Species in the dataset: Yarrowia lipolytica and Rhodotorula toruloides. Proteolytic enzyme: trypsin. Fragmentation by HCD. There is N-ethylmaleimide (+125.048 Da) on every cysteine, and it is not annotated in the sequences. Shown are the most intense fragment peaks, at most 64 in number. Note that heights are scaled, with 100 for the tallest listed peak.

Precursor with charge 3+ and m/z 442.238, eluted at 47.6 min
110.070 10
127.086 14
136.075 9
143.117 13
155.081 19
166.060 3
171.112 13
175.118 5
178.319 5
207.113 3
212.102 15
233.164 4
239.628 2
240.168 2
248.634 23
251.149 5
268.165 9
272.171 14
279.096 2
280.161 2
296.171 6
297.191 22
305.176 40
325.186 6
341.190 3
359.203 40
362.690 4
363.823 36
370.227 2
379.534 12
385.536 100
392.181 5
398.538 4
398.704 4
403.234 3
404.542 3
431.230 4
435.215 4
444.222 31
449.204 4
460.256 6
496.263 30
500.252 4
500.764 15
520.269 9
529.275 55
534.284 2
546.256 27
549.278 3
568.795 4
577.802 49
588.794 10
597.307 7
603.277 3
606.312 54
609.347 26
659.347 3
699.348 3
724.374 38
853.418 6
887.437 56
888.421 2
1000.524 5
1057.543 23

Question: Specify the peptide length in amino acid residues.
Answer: 12 amino acid residues.

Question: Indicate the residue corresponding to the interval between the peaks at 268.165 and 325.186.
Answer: Observed 57.021, residue mass 57.021, matched to glycine (G).

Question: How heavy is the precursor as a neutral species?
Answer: 1323.692 Da, calculated as (m/z − 1.00728) × 3.

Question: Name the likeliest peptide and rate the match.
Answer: IGPGLYDIHSPR
ID confidence: 99%
Close rivals: nothing close

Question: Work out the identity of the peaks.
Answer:
110.070  Imm-H
127.086  GP-CO internal
136.075  Imm-Y
143.117  a2
155.081  GP internal
171.112  b2
175.118  y1
212.102  GPG internal
239.628  y4-H2O++
240.168  a3
248.634  y4++
251.149  IH internal
268.165  b3
272.171  y2
279.096  YD internal
296.171  y5-H2O++
297.191  a4
305.176  y5++
325.186  b4
341.190  y3-H2O
359.203  y3
362.690  y6++
385.536  y10+++
392.181  LYD internal
404.542  y11+++
431.230  PGLY internal
435.215  y7-H2O++
444.222  y7++
449.204  GLYD internal
496.263  y4
500.764  y8++
520.269  y9-H2O++
529.275  y9++
546.256  PGLYD internal
568.795  y10-H2O++
577.802  y10++
597.307  y11-H2O++
606.312  y11++
609.347  y5
724.374  y6
887.437  y7
1000.524  y8
1057.543  y9